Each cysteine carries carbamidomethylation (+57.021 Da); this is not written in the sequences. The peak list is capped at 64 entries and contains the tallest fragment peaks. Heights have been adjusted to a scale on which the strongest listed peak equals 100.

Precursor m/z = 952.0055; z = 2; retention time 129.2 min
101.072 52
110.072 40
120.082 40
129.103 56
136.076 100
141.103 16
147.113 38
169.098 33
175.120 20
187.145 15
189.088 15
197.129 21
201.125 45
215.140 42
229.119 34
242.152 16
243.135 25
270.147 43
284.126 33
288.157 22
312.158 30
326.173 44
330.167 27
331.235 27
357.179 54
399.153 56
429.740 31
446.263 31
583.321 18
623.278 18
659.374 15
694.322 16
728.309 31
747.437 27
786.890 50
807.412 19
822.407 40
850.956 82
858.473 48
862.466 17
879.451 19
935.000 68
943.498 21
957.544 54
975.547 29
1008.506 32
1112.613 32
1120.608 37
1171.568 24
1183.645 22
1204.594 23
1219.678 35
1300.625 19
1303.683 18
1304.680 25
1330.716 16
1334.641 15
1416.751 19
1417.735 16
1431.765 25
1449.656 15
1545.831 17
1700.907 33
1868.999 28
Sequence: STVAQLVQTLEQHDALK with a sodium ion in place of a proton (+21.982 Da) (unlocalised) (fairly confident)
Taxon: Candida albicans
What each peak is:
m/z 101.072: imm(Q)
m/z 110.072: imm(H)
m/z 129.103: y1-H2O
m/z 147.113: y1
m/z 189.088: b2
m/z 270.147: b3-H2O
m/z 288.157: b3
m/z 331.235: y3
m/z 446.263: y4
m/z 583.321: y5
m/z 786.890: b14²⁺
m/z 822.407: b15²⁺
m/z 943.498: precursor-NH3²⁺
m/z 1204.594: y10
m/z 1416.751: y12

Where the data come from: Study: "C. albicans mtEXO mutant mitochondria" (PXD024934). Sample from Candida albicans. Recorded for this sample: material: isolated mitochondria; extract: FASP trypsin digest. Cleaved with trypsin. Precursors were fragmented using HCD; instrument: LTQ Orbitrap Elite.